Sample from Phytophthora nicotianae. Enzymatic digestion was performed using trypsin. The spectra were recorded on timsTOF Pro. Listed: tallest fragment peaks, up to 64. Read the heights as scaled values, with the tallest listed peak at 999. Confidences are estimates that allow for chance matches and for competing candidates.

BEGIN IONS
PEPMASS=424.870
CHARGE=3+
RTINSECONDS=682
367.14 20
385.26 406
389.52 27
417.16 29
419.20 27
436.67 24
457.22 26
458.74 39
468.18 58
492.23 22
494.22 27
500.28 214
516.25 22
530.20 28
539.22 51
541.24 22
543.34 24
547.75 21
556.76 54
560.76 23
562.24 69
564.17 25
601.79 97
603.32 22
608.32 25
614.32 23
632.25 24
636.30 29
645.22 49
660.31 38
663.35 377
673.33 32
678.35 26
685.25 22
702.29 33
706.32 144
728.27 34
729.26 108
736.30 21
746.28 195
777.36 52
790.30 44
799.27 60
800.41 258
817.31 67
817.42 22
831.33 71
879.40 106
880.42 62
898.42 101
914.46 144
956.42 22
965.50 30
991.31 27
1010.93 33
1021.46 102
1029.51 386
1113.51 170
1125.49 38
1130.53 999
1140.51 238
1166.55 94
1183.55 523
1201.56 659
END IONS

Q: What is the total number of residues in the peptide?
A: The peptide is 11 residues long.

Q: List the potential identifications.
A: AATDNHYDPLR
Match confidence: 99%
Close rivals: nothing close

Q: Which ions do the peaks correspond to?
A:
1130.53 y9
1201.56 y10
1183.55 y10-H2O
385.26 y3
663.35 y5
800.41 y6
500.28 y4
1113.51 y9-NH3
914.46 y7
556.76 y9-H2O(2+)
530.20 int. DNHY
541.24 b10-NH3(2+)
367.14 int. DNH

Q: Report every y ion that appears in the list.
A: y3, y4, y5, y6, y7, y9 and y10.

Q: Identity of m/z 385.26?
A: The ion y3 accounts for m/z 385.26: the last 3 residues (PLR), charge 1+.

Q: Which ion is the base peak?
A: That peak, m/z 1130.53, is y9: the last 9 residues (TDNHYDPLR), charge 1+.

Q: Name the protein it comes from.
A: Uncharacterized protein (AM588_10004857, A0A0W8D4S5), residues 149 to 159; the same sequence is also encoded elsewhere (other genes: 2).